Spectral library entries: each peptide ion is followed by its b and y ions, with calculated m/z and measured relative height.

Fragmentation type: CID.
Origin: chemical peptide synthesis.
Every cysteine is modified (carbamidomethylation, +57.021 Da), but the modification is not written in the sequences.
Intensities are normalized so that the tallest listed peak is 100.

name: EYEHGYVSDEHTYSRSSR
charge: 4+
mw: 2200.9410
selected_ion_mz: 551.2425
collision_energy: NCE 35
m_z: [169.100, 175.095, 175.119, 198.110, 252.465, 253.146, 262.151, 280.111, 286.147, 293.113, 296.662, 308.622, 331.834, 349.183, 374.848, 378.193, 390.153, 413.190, 422.156, 428.717, 442.201, 475.224, 483.197, 483.204, 497.247, 505.284, 529.578, 561.768, 592.316, 594.271, 616.236, 618.596, 619.281, 637.286, 647.606, 662.797, 676.617, 691.640, 712.332, 755.379, 779.299, 793.863, 805.823, 822.374, 849.339, 856.427, 878.368, 927.390, 955.425, 965.400, 970.906, 1080.427, 1209.469]
y: [1, 2, 2, 1, 1, 1, 1, 2, 1, 1, 2, 43, 22, 2, 53, 9, 2, 11, 3, 49, 58, 29, 37, 37, 39, 7, 26, 12, 1, 30, 68, 7, 32, 12, 4, 100, 7, 4, 26, 8, 4, 1, 2, 3, 1, 1, 2, 1, 8, 8, 1, 3, 1]
label: ["y4 3+", "y3 2+", "y1", "y5 3+", "y6 3+", "y4 2+", "y2", "b4 2+", "y7 3+", "b2", "y5 2+", "b5 2+", "y8 3+", "y3", "y9 3+", "y6 2+", "b6 2+", "y10 3+", "b3", "y7 2+", "y11 3+", "y12 3+", "b12 3+", "b8 2+", "y8 2+", "y4", "y13 3+", "y9 2+", "y5", "y15 3+", "b5", "b15 3+", "y10 2+", "y16 3+", "b16 3+", "y11 2+", "b17 3+", "y17 3+", "y12 2+", "y6", "b6", "y13 2+", "b13 2+", "y14 2+", "b14 2+", "y7", "b7", "b15 2+", "y16 2+", "b8", "b16 2+", "b9", "b10"]

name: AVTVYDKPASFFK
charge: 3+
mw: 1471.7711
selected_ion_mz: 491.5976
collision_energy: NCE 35
m_z: [147.113, 171.113, 221.128, 264.644, 272.160, 294.181, 300.163, 348.689, 371.229, 389.211, 412.737, 437.737, 441.250, 470.250, 473.256, 528.282, 534.292, 599.319, 601.316, 649.319, 663.840, 696.372, 701.374, 777.414, 824.466, 874.467, 939.493, 945.504, 1032.536, 1102.557, 1201.625]
y: [1, 81, 1, 1, 23, 1, 1, 95, 30, 14, 21, 1, 3, 38, 7, 10, 4, 10, 100, 4, 6, 41, 16, 8, 2, 1, 1, 1, 1, 1, 1]
label: ["y1", "b2", "y3 2+", "y4 2+", "b3", "y2", "y5 2+", "y6 2+", "b4", "b7 2+", "y7 2+", "b8 2+", "y3", "y8 2+", "b9 2+", "y4", "b5", "y5", "y10 2+", "b6", "b12 2+", "y6", "y12 2+", "b7", "y7", "b8", "y8", "b9", "b10", "y9", "y10"]

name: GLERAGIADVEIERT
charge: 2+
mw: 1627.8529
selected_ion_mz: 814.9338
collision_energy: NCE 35
m_z: [276.167, 300.155, 349.203, 405.209, 442.235, 456.257, 491.769, 518.293, 523.280, 527.294, 556.291, 584.315, 587.309, 612.833, 647.336, 665.360, 677.354, 697.399, 729.881, 746.404, 755.405, 768.436, 786.423, 861.431, 883.463, 932.468, 982.532, 1045.552, 1102.574, 1111.574, 1173.611, 1224.658, 1353.701]
y: [4, 1, 1, 2, 1, 6, 1, 17, 1, 2, 1, 5, 1, 1, 3, 29, 1, 3, 3, 98, 20, 6, 4, 7, 100, 12, 6, 3, 12, 29, 16, 6, 14]
label: ["y2", "b3", "b7 2+", "y3", "b9 2+", "b4", "b10 2+", "y4", "y9 2+", "b5", "b11 2+", "b6", "y11 2+", "b12 2+", "y5", "y12 2+", "b13 2+", "b7", "y13 2+", "y6", "b14 2+", "b8", "y14 2+", "y7", "b9", "y8", "b10", "y9", "y10", "b11", "y11", "b12", "b13"]

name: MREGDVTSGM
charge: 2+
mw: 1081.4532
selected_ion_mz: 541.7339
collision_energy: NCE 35
m_z: [150.058, 207.080, 288.149, 294.112, 295.124, 395.159, 395.182, 417.191, 438.698, 467.208, 474.213, 476.214, 494.228, 589.240, 609.255, 666.276, 688.308, 789.356, 795.319, 876.388, 933.409, 951.420]
y: [1, 35, 9, 40, 6, 49, 49, 4, 7, 25, 5, 5, 28, 20, 1, 2, 86, 100, 13, 79, 52, 4]
label: ["y1", "y2", "b2", "y3", "b5 2+", "y4", "b7 2+", "b3", "b8 2+", "b9 2+", "b4", "y9 2+", "y5", "b5", "y6", "y7", "b6", "b7", "y8", "b8", "b9", "y9"]

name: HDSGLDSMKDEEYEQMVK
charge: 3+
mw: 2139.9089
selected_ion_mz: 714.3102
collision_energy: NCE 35
m_z: [246.181, 253.093, 253.144, 313.132, 340.125, 377.222, 397.147, 399.197, 422.169, 486.216, 505.280, 510.231, 528.239, 543.730, 585.753, 608.251, 625.258, 634.323, 649.800, 672.772, 715.321, 754.304, 758.837, 797.386, 816.350, 818.825, 843.330, 872.892, 882.854, 901.403, 926.429, 944.919, 948.375, 971.425, 997.909, 1002.432, 1055.471, 1086.452, 1170.498, 1215.495, 1298.593, 1344.537, 1429.634, 1507.601, 1516.666, 1631.693, 1636.643, 1744.777]
y: [4, 19, 19, 1, 4, 5, 3, 2, 2, 6, 13, 11, 4, 29, 4, 19, 47, 15, 17, 22, 1, 13, 62, 33, 11, 7, 34, 4, 31, 20, 23, 100, 24, 11, 10, 81, 20, 2, 42, 1, 6, 1, 1, 1, 1, 1, 1, 1]
label: ["y2", "b2", "y4 2+", "b6 2+", "b3", "y3", "b4", "y6 2+", "b8 2+", "b9 2+", "y4", "b5", "y8 2+", "b10 2+", "y9 2+", "b11 2+", "b6", "y5", "y10 2+", "b12 2+", "y11 2+", "b13 2+", "y12 2+", "y6", "y13 2+", "b14 2+", "b8", "y14 2+", "b15 2+", "y15 2+", "y7", "y16 2+", "b16 2+", "b9", "b17 2+", "y17 2+", "y8", "b10", "y9", "b11", "y10", "b12", "y11", "b13", "y12", "y13", "b14", "y14"]